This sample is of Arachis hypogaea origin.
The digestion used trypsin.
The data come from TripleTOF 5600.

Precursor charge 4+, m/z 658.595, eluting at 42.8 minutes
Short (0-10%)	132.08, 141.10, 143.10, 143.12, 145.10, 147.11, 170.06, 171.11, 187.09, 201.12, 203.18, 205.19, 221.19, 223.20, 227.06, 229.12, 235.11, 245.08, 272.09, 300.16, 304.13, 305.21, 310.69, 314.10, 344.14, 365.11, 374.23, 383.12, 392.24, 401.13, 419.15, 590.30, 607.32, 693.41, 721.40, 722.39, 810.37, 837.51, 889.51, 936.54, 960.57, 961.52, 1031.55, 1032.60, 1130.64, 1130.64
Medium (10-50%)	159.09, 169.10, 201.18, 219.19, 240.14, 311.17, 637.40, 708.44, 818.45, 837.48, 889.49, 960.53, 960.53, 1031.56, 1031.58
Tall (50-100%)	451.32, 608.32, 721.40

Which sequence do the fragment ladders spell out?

From precursor m/z 658.595 and charge 4+, the neutral mass comes to 2630.351 Da.

y fragments, read from the C-terminus, starting with one water and one proton (19.018):
y1 451.32: +432.30 = K(+304.21)
y2 637.40: +186.08 = W
y3 708.44: +71.04 = A
y4 837.48: +129.04 = E
y5 936.54: +99.06 = V
From the final y ion to the full peptide (MH+): 1694.82 = residues left unassigned

b series, N-terminal end first, starting from the mass of a proton (1.007):
b1 392.24: +391.23 = S with the terminal +304.21
b3 608.32: +216.08 = a gap that fits D + T, or E + S (order open)
b4 721.40: +113.08 = L/I
b5 818.45: +97.05 = P
b6 889.49: +71.04 = A
b7 960.53: +71.04 = A
b8 1031.56: +71.03 = A
b9 1130.64: +99.08 = V

Joining the ladders at b 1130.64 and y 936.54: 565.19 = residues left unassigned

What the steps support is (itraq8)-S<gap 216.08>LPAAAV<gap 565.19>VEAWK(itraq8); they leave the rest open. Any L could be I.

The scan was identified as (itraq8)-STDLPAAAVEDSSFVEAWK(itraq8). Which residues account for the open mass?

Gap 216.08 -> TD (216.075)
Gap 565.19 -> EDSSF (565.202)
The whole peptide comes to 2630.369 Da, against 2630.351 measured.

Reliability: 0.99
Fragment ions: [(141.10, "int PA-CO"), (143.12, "int AV-CO"), (159.09, "immonium W"), (169.10, "int PA"), (171.11, "int AV"), (201.12, "int DL-CO"), (227.06, "int ED-H2O"), (229.12, "int DL"), (235.11, "int SF"), (240.14, "int PAA"), (245.08, "int ED"), (300.16, "int AVE"), (305.21, "cleaved tag"), (310.69, "y2-NH3^2+"), (311.17, "int PAAA"), (344.14, "int VED"), (392.24, "b1"), (451.32, "y1"), (590.30, "b3-H2O"), (608.32, "b3"), (637.40, "y2"), (693.41, "a4"), (708.44, "y3"), (721.40, "b4"), (818.45, "b5"), (837.48, "y4"), (889.49, "b6"), (936.54, "y5"), (960.53, "b7"), (1031.56, "b8"), (1130.64, "b9")]